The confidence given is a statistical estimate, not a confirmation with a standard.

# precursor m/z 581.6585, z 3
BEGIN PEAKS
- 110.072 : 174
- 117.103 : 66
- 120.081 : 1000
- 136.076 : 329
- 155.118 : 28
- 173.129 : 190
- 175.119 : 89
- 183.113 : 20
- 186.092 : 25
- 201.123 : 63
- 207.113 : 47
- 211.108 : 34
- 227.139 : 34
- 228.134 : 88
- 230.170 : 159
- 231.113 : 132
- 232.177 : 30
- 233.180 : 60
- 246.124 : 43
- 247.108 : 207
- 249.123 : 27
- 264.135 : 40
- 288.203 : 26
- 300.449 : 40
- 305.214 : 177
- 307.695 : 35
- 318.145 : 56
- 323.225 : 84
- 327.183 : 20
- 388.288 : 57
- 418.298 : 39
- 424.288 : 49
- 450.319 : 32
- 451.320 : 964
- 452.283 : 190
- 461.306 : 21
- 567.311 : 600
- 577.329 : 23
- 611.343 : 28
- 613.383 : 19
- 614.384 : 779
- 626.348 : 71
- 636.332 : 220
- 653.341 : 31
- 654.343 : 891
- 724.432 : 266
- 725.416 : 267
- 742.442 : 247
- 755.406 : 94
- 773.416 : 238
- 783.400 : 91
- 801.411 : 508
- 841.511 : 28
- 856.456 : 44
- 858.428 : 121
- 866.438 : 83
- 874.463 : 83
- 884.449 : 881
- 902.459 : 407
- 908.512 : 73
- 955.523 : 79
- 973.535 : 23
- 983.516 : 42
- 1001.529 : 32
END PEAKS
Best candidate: (tmtpro)-FDSFTVQYK(tmtpro), probability 99%
PTMs: a TMTpro tag on the N-terminus and a TMTpro tag on K9
Calculated mass: 1741.9536 Da
Error: +0.0 ppm
Intensity explained: 82%
Bonds covered: 8 of 8
Protein match: Tenascin-X (TNXB, P22105)
Precursor neutral mass: 1741.954 Da
Peak labels:
BEGIN PEAKS
- 110.072 : 174 none
- 117.103 : 66 none
- 120.081 : 1000 Imm-F
- 136.076 : 329 Imm-Y
- 155.118 : 28 none
- 173.129 : 190 internal TV-CO
- 175.119 : 89 none
- 183.113 : 20 internal TV-H2O
- 186.092 : 25 none
- 201.123 : 63 internal TV
- 207.113 : 47 none
- 211.108 : 34 none
- 227.139 : 34 none
- 228.134 : 88 internal VQ
- 230.170 : 159 none
- 231.113 : 132 internal FT-H2O
- 232.177 : 30 none
- 233.180 : 60 none
- 246.124 : 43 none
- 247.108 : 207 none
- 249.123 : 27 internal FT
- 264.135 : 40 none
- 288.203 : 26 none
- 300.449 : 40 none
- 305.214 : 177 intact tag
- 307.695 : 35 y2++
- 318.145 : 56 none
- 323.225 : 84 none
- 327.183 : 20 none
- 388.288 : 57 none
- 418.298 : 39 none
- 424.288 : 49 a1+
- 450.319 : 32 none
- 451.320 : 964 y1+
- 452.283 : 190 b1+
- 461.306 : 21 none
- 567.311 : 600 b2+
- 577.329 : 23 none
- 611.343 : 28 none
- 613.383 : 19 none
- 614.384 : 779 y2+
- 626.348 : 71 a3+
- 636.332 : 220 b3-H2O+
- 653.341 : 31 none
- 654.343 : 891 b3+
- 724.432 : 266 y3-H2O+
- 725.416 : 267 y3-NH3+
- 742.442 : 247 y3+
- 755.406 : 94 none
- 773.416 : 238 a4+
- 783.400 : 91 b4-H2O+
- 801.411 : 508 b4+
- 841.511 : 28 y4+
- 856.456 : 44 none
- 858.428 : 121 none
- 866.438 : 83 none
- 874.463 : 83 a5+
- 884.449 : 881 b5-H2O+
- 902.459 : 407 b5+
- 908.512 : 73 none
- 955.523 : 79 none
- 973.535 : 23 a6+
- 983.516 : 42 b6-H2O+
- 1001.529 : 32 b6+
END PEAKS

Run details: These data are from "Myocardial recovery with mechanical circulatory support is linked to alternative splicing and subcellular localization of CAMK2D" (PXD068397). Species sampled: Homo sapiens. Peptides were produced with trypsin as the protease. Data were collected on Q Exactive HF-X. Fragment peaks have been charge-reduced to 1+ wherever their charge could be determined.